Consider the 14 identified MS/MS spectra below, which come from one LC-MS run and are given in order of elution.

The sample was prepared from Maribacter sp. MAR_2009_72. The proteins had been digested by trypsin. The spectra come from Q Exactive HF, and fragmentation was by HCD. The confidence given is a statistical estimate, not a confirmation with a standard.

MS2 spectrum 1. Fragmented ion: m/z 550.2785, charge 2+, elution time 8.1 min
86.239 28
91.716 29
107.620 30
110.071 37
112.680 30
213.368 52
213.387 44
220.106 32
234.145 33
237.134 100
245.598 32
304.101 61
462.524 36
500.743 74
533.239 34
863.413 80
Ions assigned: 234.145 -> y2 | 863.413 -> y8 | 500.743 -> y9^2+ | 237.134 -> b2 | 110.071 -> imm(H)
Rank 1: VHNNNSISSK
P(correct): 90%
Modified residues: none | Intensity explained: 44%

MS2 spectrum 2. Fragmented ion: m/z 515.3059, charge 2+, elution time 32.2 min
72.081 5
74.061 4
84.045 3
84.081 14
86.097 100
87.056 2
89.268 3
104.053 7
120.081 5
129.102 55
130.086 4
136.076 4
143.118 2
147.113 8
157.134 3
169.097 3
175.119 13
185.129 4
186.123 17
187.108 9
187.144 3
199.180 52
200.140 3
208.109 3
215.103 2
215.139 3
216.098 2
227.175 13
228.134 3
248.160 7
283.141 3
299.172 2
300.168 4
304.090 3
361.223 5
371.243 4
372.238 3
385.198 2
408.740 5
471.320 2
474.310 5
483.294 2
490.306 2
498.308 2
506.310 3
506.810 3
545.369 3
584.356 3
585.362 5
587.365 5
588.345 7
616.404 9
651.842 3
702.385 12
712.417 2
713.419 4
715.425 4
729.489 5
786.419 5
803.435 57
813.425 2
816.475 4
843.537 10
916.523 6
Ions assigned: 175.119 -> y1 | 361.223 -> y3 | 474.310 -> y4 | 588.345 -> y5 | 702.385 -> y6 | 803.435 -> y7 | 916.523 -> y8 | 227.175 -> b2 | 786.419 -> y7-NH3 | 199.180 -> a2 | 169.097 -> int. SV-H2O | 187.108 -> int. SV | 187.144 -> int. IT-CO | 200.140 -> int. NL-CO | 215.139 -> int. IT | 216.098 -> int. TN | 228.134 -> int. NL | 72.081 -> imm(V) | 74.061 -> imm(T) | 86.097 -> imm(L/I) | 87.056 -> imm(N)
Rank 1: IITNNLSVR
P(correct): 99%
Modified residues: none | Intensity explained: 57%
Likely interfering peptide: GKNIAALLTK (2+, m/z 514.83): 147.113 -> y1 | 186.123 -> b2 | 248.160 -> y2 | 300.168 -> b3 | 545.369 -> y5 | 616.404 -> y6 | 729.489 -> y7

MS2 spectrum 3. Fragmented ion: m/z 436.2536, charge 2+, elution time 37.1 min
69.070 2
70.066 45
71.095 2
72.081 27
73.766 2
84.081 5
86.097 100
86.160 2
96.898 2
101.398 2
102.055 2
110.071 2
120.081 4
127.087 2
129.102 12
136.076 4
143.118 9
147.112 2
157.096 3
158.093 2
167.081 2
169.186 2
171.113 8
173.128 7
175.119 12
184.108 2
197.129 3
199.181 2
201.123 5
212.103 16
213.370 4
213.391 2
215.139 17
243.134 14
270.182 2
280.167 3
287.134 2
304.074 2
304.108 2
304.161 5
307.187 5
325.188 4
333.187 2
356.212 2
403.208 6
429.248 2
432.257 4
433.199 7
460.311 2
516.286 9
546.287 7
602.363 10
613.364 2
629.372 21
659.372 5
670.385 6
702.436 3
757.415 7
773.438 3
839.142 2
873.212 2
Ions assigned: 175.119 -> y1 | 403.208 -> y3 | 516.286 -> y4 | 629.372 -> y5 | 243.134 -> b2 | 356.212 -> b3 | 158.093 -> y1-NH3 | 215.139 -> a2 | 86.097 -> imm(L/I) | 102.055 -> imm(E)
Rank 1: LELLNNR
P(correct): 85%
Modified residues: none | Intensity explained: 41%
Likely interfering peptide: GVIGIVASR (2+, m/z 436.27): 157.096 -> b2 | 270.182 -> b3 | 333.187 -> y3 | 432.257 -> y4 | 602.363 -> y6

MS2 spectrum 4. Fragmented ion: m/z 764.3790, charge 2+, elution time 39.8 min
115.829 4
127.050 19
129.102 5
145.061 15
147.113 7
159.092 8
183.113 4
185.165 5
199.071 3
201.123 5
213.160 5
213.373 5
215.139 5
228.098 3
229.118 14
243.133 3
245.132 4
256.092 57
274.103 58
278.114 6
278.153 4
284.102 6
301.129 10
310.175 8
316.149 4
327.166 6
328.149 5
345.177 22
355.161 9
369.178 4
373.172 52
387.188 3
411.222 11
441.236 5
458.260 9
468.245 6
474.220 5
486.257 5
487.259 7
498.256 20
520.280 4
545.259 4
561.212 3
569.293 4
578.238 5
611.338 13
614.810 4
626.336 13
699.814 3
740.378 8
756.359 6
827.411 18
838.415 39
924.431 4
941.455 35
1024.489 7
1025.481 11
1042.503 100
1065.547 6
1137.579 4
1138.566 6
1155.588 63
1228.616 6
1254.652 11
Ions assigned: 147.113 -> y1 | 310.175 -> y2 | 411.222 -> y3 | 498.256 -> y4 | 611.338 -> y5 | 740.378 -> y6 | 827.411 -> y7 | 941.455 -> y8 | 1042.503 -> y9 | 1155.588 -> y10 | 1254.652 -> y11 | 145.061 -> b2 | 274.103 -> b3 | 373.172 -> b4 | 486.257 -> b5 | 129.102 -> y1-H2O | 924.431 -> y8-NH3 | 1024.489 -> y9-H2O | 1025.481 -> y9-NH3 | 1137.579 -> y10-H2O | 1138.566 -> y10-NH3 | 127.050 -> b2-H2O | 256.092 -> b3-H2O | 355.161 -> b4-H2O | 468.245 -> b5-H2O | 569.293 -> b6-H2O | 345.177 -> a4 | 458.260 -> a5 | 183.113 -> int. LS-H2O | 185.165 -> int. VI-CO | 201.123 -> int. LS | 213.160 -> int. VI | 215.139 -> int. IT | 229.118 -> int. EV | 243.133 -> int. EL | 316.149 -> int. SEV
Rank 1: GSEVITNSELSTYK
P(correct): 99%
Modified residues: none | Intensity explained: 78%
Likely interfering peptide: WNYNIPDHTVNR (2+, m/z 764.87): 301.129 -> b2 | 578.238 -> b4 | 626.336 -> y5 | 838.415 -> y7 | 1065.547 -> y9

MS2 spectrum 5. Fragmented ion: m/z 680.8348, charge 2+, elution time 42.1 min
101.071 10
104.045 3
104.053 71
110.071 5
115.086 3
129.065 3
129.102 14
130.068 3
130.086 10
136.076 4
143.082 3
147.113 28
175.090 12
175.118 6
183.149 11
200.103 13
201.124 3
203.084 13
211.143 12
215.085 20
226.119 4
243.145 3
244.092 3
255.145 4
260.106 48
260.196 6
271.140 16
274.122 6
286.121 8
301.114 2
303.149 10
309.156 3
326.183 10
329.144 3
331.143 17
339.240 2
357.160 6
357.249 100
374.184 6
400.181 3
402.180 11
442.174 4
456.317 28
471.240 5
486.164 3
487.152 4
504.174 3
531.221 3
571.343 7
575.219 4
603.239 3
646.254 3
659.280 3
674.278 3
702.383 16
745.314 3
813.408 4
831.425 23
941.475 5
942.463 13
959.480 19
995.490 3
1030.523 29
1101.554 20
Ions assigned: 147.113 -> y1 | 260.196 -> y2 | 357.249 -> y3 | 456.317 -> y4 | 571.343 -> y5 | 702.383 -> y6 | 831.425 -> y7 | 959.480 -> y8 | 1030.523 -> y9 | 1101.554 -> y10 | 129.065 -> b2 | 260.106 -> b3 | 331.143 -> b4 | 402.180 -> b5 | 659.280 -> b7 | 129.102 -> y1-H2O | 130.086 -> y1-NH3 | 339.240 -> y3-H2O | 813.408 -> y7-H2O | 941.475 -> y8-H2O | 942.463 -> y8-NH3 | 471.240 -> y8-H2O^2+ | 101.071 -> a2 | 303.149 -> a4 | 374.184 -> a5 | 115.086 -> int. AA-CO | 143.082 -> int. AA | 175.090 -> int. AM-CO | 183.149 -> int. PI-CO | 200.103 -> int. AQ | 203.084 -> int. AM | 211.143 -> int. PI | 271.140 -> int. AAQ | 274.122 -> int. AMA | 329.144 -> int. AQE | 400.181 -> int. AAQE | 504.174 -> int. QEMD | 104.053 -> imm(M)
Rank 1: GAMAAQEMDVPIK
P(correct): 99%
Modified residues: none | Intensity explained: 84%

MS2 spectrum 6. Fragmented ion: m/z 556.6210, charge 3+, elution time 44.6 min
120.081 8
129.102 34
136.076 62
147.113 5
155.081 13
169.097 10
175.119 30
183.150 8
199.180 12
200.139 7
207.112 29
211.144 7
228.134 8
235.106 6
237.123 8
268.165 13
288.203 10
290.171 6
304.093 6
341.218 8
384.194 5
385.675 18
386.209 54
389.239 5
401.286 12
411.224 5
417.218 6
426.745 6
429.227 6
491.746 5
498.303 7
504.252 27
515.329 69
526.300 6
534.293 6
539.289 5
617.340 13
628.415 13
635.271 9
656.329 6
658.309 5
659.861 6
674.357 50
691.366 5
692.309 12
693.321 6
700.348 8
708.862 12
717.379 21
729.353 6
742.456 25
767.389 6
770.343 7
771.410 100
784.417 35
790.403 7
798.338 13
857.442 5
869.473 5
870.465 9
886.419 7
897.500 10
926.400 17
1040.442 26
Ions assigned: 175.119 -> y1 | 288.203 -> y2 | 401.286 -> y3 | 515.329 -> y4 | 628.415 -> y5 | 742.456 -> y6 | 659.861 -> y10^2+ | 717.379 -> y11^2+ | 235.106 -> b2 | 635.271 -> b5 | 798.338 -> b6 | 926.400 -> b7 | 1040.442 -> b8 | 498.303 -> y4-NH3 | 708.862 -> y11-NH3^2+ | 790.403 -> y12-NH3^2+ | 207.112 -> a2 | 770.343 -> a6 | 341.218 -> int. INI | 136.076 -> imm(Y)
Rank 1: AYDREYQNINILR
P(correct): 99%
Modified residues: none | Intensity explained: 40%
Likely interfering peptide: IKALDENLPGLSNQR (3+, m/z 556.64): 417.218 -> y3 | 504.252 -> y4 | 674.357 -> y6 | 771.410 -> y7 | 784.417 -> b7 | 897.500 -> b8

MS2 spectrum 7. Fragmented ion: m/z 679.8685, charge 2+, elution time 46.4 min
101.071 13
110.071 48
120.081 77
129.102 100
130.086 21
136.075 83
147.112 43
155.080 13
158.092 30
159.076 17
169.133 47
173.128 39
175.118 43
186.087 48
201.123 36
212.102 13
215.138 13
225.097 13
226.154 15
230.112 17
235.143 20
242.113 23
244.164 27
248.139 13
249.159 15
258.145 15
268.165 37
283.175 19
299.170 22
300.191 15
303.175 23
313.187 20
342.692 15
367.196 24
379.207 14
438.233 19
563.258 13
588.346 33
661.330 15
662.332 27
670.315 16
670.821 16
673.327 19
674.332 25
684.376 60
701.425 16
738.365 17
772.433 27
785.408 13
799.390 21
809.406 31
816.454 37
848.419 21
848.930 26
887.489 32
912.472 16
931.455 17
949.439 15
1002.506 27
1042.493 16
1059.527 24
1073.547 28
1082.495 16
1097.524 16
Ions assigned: 175.118 -> y1 | 303.175 -> y3 | 588.346 -> y6 | 701.425 -> y7 | 816.454 -> y8 | 887.489 -> y9 | 1002.506 -> y10 | 1073.547 -> y11 | 158.092 -> y1-NH3 | 155.080 -> b2-H2O | 268.165 -> b3-H2O
Rank 1: ATIADADIVVSAGR
P(correct): 99%
Modified residues: none | Intensity explained: 19%
Likely interfering peptide: SIVFLHVTGEEK (2+, m/z 679.87): 147.112 -> y1 | 201.123 -> b2 | 300.191 -> b3 | 662.332 -> y6 | 799.390 -> y7 | 912.472 -> y8

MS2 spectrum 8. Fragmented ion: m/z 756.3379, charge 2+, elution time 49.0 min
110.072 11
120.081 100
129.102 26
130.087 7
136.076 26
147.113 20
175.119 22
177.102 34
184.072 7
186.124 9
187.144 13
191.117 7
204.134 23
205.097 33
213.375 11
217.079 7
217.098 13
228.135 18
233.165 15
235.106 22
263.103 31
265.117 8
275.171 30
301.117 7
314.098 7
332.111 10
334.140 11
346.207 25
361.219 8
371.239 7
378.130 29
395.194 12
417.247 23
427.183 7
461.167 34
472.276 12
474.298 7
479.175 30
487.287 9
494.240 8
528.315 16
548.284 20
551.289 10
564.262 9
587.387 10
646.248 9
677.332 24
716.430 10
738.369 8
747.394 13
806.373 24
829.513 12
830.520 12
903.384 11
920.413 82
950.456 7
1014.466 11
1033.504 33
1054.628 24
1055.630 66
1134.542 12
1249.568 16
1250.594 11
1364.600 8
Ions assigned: 147.113 -> y1 | 204.134 -> y2 | 275.171 -> y3 | 346.207 -> y4 | 417.247 -> y5 | 548.284 -> y6 | 677.332 -> y7 | 806.373 -> y8 | 920.413 -> y9 | 1033.504 -> y10 | 1134.542 -> y11 | 1249.568 -> y12 | 1364.600 -> y13 | 263.103 -> b2 | 378.130 -> b3 | 479.175 -> b4 | 129.102 -> y1-H2O | 130.087 -> y1-NH3 | 186.124 -> y2-H2O | 903.384 -> y9-NH3 | 461.167 -> b4-H2O | 235.106 -> a2 | 228.135 -> int. IN | 314.098 -> int. DDT-H2O | 332.111 -> int. DDT | 120.081 -> imm(F)
Rank 1: FDDTINEEMAAAGK
P(correct): 99%
Modified residues: none | Intensity explained: 56%

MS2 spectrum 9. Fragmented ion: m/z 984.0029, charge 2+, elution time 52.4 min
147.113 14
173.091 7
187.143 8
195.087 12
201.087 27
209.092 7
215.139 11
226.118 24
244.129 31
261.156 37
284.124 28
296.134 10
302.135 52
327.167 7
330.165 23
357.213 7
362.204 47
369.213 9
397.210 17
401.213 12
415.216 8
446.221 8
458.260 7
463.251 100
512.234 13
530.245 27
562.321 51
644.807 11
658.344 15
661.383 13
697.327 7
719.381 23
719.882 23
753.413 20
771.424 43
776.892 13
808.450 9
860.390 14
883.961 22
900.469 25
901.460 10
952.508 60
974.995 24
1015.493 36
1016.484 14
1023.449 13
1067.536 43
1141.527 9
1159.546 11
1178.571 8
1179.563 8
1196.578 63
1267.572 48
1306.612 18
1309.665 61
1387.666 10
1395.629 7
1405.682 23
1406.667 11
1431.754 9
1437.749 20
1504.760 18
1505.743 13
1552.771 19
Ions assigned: 147.113 -> y1 | 261.156 -> y2 | 362.204 -> y3 | 463.251 -> y4 | 562.321 -> y5 | 661.383 -> y6 | 808.450 -> y7 | 952.508 -> y9 | 1067.536 -> y10 | 1196.578 -> y11 | 1309.665 -> y12 | 1437.749 -> y13 | 719.381 -> y13^2+ | 1552.771 -> y14 | 776.892 -> y14^2+ | 883.961 -> y16^2+ | 201.087 -> b2 | 302.135 -> b3 | 415.216 -> b4 | 530.245 -> b5 | 658.344 -> b6 | 771.424 -> b7 | 900.469 -> b8 | 1015.493 -> b9 | 1159.546 -> b11 | 1306.612 -> b12 | 1405.682 -> b13 | 1504.760 -> b14 | 244.129 -> y2-NH3 | 446.221 -> y4-NH3 | 1178.571 -> y11-H2O | 1179.563 -> y11-NH3 | 284.124 -> b3-H2O | 397.210 -> b4-H2O | 512.234 -> b5-H2O | 753.413 -> b7-H2O | 1141.527 -> b11-H2O | 644.807 -> b12-H2O^2+ | 1387.666 -> b13-H2O | 173.091 -> a2 | 974.995 -> precursor-H2O^2+ | 187.143 -> int. TL-CO | 215.139 -> int. TL | 330.165 -> int. TLD | 357.213 -> int. LDK | 458.260 -> int. TLDK | 719.882 -> y13^2+ M+1
Rank 1: AETLDKLEDGSFVVTTNK
P(correct): 99%
Modified residues: none | Intensity explained: 84%

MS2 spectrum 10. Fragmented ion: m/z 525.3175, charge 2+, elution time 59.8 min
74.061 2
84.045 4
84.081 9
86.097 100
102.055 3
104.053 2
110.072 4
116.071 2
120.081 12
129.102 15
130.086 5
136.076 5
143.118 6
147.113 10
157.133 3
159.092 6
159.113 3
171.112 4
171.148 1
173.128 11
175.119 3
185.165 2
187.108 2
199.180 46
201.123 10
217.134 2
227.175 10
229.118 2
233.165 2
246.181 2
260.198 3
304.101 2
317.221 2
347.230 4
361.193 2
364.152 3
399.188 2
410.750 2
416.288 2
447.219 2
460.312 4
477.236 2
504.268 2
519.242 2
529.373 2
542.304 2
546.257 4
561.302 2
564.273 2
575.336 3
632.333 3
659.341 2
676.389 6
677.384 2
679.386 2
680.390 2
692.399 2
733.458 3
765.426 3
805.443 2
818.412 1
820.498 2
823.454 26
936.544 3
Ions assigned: 147.113 -> y1 | 260.198 -> y2 | 347.230 -> y3 | 460.312 -> y4 | 575.336 -> y5 | 676.389 -> y6 | 823.454 -> y7 | 936.544 -> y8 | 227.175 -> b2 | 129.102 -> y1-H2O | 130.086 -> y1-NH3 | 805.443 -> y7-H2O | 199.180 -> a2 | 173.128 -> int. LS-CO | 201.123 -> int. LS | 229.118 -> int. DL | 364.152 -> int. FTD | 477.236 -> int. IFTD | 74.061 -> imm(T) | 84.081 -> imm(K-NH3) | 86.097 -> imm(L/I) | 120.081 -> imm(F)
Rank 1: IIFTDLSIK
P(correct): 99%
Modified residues: none | Intensity explained: 73%

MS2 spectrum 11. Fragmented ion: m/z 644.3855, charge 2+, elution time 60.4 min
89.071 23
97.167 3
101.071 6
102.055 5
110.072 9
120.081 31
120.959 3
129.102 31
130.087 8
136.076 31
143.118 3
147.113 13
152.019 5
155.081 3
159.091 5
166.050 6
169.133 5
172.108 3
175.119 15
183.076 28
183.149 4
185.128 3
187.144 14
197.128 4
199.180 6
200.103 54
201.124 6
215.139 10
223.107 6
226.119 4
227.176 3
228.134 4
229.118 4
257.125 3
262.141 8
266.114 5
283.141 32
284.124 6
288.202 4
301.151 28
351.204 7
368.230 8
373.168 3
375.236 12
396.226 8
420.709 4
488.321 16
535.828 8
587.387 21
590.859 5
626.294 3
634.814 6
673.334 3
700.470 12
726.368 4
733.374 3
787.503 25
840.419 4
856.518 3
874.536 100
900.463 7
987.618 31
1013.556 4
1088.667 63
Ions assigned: 175.119 -> y1 | 288.202 -> y2 | 375.236 -> y3 | 488.321 -> y4 | 587.387 -> y5 | 700.470 -> y6 | 787.503 -> y7 | 874.536 -> y8 | 987.618 -> y9 | 1088.667 -> y10 | 200.103 -> b2 | 301.151 -> b3 | 856.518 -> y8-H2O | 535.828 -> y10-H2O^2+ | 183.076 -> b2-NH3 | 283.141 -> b3-H2O | 284.124 -> b3-NH3 | 396.226 -> b4-H2O | 172.108 -> a2 | 187.144 -> int. TI-CO | 197.128 -> int. TI-H2O | 201.124 -> int. IS | 215.139 -> int. TI | 101.071 -> imm(Q)
Rank 1: AQTISSLVLSIR
P(correct): 99%
Modified residues: none | Intensity explained: 63%

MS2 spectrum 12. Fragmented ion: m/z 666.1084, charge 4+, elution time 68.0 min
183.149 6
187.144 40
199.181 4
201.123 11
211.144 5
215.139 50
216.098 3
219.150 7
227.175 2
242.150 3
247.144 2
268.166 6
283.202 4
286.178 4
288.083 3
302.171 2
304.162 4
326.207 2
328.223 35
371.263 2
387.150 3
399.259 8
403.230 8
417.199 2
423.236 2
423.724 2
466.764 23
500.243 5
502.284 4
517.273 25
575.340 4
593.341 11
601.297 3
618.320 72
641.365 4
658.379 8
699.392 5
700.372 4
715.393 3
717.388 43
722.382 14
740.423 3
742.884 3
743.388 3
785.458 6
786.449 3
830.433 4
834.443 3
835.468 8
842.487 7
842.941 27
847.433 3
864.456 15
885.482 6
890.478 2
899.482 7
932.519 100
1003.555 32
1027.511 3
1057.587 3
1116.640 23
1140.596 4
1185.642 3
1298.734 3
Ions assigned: 304.162 -> y2 | 403.230 -> y3 | 517.273 -> y4 | 618.320 -> y5 | 717.388 -> y6 | 864.456 -> y7 | 201.123 -> b2 | 302.171 -> b3 | 417.199 -> b4 | 658.379 -> b6 | 715.393 -> b7 | 830.433 -> b8 | 1057.587 -> b10 | 1185.642 -> b11 | 1298.734 -> b12 | 842.941 -> b16^2+ | 899.482 -> b17^2+ | 500.243 -> y4-NH3 | 601.297 -> y5-NH3 | 847.433 -> y7-NH3 | 423.724 -> y7-H2O^2+ | 890.478 -> b17-H2O^2+ | 288.083 -> int. GDD | 387.150 -> int. VGDD
Rank 1: SLTDKIGDKVQLVGDDLFVTNVER
P(correct): 99%
Modified residues: none | Intensity explained: 36%
Likely interfering peptide: TILAPIEGITFR (2+, m/z 665.89): 215.139 -> b2 | 328.223 -> b3 | 399.259 -> b4 | 423.236 -> y3 | 593.341 -> y5 | 722.382 -> y6 | 835.468 -> y7 | 932.519 -> y8 | 1003.555 -> y9 | 1116.640 -> y10

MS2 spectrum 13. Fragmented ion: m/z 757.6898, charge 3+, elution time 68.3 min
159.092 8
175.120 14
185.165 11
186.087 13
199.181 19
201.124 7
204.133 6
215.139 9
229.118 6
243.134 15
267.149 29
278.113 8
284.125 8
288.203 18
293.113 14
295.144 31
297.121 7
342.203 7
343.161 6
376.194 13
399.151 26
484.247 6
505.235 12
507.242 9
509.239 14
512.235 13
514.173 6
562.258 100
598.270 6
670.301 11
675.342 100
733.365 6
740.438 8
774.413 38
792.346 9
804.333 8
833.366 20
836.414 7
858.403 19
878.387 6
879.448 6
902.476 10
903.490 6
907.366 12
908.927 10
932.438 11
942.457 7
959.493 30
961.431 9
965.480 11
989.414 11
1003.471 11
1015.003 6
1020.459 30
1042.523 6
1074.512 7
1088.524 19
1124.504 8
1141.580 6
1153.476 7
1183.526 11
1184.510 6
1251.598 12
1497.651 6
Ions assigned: 175.120 -> y1 | 376.194 -> y3 | 505.235 -> y4 | 562.258 -> y5 | 675.342 -> y6 | 774.413 -> y7 | 902.476 -> y8 | 959.493 -> y9 | 1088.524 -> y10 | 1251.598 -> y11 | 295.144 -> b2 | 509.239 -> b4 | 792.346 -> b7 | 1020.459 -> b9 | 1183.526 -> b10 | 1497.651 -> b13 | 942.457 -> y9-NH3 | 267.149 -> a2 | 186.087 -> int. GQ | 201.124 -> int. DI-CO | 229.118 -> int. DI | 284.125 -> int. PGE | 293.113 -> int. YE | 399.151 -> int. DPGE | 512.235 -> int. PGEDI
Rank 1: FFVDPGEDIYEGQVIGENSR
P(correct): 99%
Modified residues: none | Intensity explained: 61%

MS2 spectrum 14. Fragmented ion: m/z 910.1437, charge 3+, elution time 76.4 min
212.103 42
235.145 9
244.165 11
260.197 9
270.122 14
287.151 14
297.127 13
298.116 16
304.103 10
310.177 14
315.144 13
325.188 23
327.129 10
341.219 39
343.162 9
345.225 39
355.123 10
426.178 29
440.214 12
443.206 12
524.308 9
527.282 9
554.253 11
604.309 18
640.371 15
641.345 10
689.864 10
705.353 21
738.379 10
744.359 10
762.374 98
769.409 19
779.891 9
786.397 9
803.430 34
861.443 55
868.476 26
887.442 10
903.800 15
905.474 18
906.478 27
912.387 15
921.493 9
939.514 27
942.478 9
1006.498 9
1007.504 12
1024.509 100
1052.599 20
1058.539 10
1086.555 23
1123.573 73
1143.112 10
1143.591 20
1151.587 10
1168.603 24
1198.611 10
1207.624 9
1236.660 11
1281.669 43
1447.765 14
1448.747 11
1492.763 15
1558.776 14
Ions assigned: 345.225 -> y3 | 604.309 -> y6 | 705.353 -> y7 | 762.374 -> y8 | 861.443 -> y9 | 1024.509 -> y10 | 1123.573 -> y11 | 1236.660 -> y12 | 1447.765 -> y14 | 527.282 -> b6 | 640.371 -> b7 | 769.409 -> b8 | 868.476 -> b9 | 939.514 -> b10 | 1052.599 -> b11 | 1281.669 -> b13 | 1492.763 -> b15 | 744.359 -> y8-H2O | 1006.498 -> y10-H2O | 212.103 -> int. PN | 325.188 -> int. PNI | 327.129 -> int. NDP | 343.162 -> int. IND | 440.214 -> int. INDP | 1007.504 -> y10-H2O M+1
Rank 1: TPSIGAIEVAINDPNIVYVGTGSDGLR
P(correct): 90%
Could also be: TPSIGAIEVALNDPNIVYVGTGSDGLR 5%
I/L variants: identical fragment masses.
Modified residues: none | Intensity explained: 57%